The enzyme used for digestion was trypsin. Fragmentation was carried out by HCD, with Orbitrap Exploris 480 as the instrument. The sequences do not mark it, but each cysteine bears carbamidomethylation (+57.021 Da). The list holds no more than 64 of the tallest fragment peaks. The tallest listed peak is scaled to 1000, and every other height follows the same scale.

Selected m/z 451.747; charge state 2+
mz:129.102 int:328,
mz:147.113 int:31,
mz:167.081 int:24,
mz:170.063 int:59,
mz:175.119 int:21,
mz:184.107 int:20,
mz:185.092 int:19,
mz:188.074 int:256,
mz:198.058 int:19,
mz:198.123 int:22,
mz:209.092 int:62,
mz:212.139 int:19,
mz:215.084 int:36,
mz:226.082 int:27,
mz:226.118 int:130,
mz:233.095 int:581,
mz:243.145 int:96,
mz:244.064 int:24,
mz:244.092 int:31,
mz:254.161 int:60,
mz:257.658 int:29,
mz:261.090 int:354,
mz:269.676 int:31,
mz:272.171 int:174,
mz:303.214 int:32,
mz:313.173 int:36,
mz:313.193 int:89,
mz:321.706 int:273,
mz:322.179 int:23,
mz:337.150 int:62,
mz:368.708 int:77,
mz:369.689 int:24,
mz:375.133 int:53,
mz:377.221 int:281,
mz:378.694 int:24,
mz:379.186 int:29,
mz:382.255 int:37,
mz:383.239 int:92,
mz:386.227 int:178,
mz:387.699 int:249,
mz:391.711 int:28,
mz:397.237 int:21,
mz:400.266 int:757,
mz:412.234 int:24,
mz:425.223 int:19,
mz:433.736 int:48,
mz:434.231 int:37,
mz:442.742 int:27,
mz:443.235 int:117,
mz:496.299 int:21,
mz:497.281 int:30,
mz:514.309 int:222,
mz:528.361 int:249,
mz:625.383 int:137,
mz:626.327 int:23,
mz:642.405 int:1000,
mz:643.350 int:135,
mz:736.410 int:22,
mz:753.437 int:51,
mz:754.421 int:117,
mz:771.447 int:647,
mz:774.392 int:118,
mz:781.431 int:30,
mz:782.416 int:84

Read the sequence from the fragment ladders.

Precursor at m/z 451.747 and 2+, hence neutral mass 901.479 Da.

Reading from the C-terminal end, the y series starts at water plus a proton (19.018):
y1 147.113: +128.095 = K
y2 303.214: +156.101 = R
y3 400.266: +97.052 = P
y4 528.361: +128.095 = K
y5 642.405: +114.044 = N
y6 771.447: +129.042 = E
The last y ion falls 131.04 short of MH+, which corresponds to M

With a proton (1.007) as the starting point, the b ladder from the N-terminus reads:
b2 261.090: +260.083 = a gap (could be E + M, in either order)
b3 375.133: +114.043 = N

Peptide matched to the spectrum: MENKPRK, computed mass 901.480 Da.

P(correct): 0.99
Annotation: 642.405 -> y5 | 400.266 -> y3 | 771.447 -> y6 | 233.095 -> a2 | 261.090 -> b2 | 129.102 -> y1-18 | 377.221 -> y6-18^2 | 321.706 -> y5^2 | 528.361 -> y4 | 386.227 -> y6^2 | 625.383 -> y5-17 | 754.421 -> y6-17 | 443.235 -> precursor-17^2 | 243.145 -> int. NK | 383.239 -> y3-17 | 313.193 -> y5-17^2 | 254.161 -> int. PR | 375.133 -> b3 | 753.437 -> y6-18 | 382.255 -> y3-18 | 303.214 -> y2 | 244.092 -> int. EN | 147.113 -> y1 | 442.742 -> precursor-18^2 | 226.082 -> int. EN-18 | 378.694 -> b6^2 | 369.689 -> b6-18^2 | 496.299 -> int. NKPR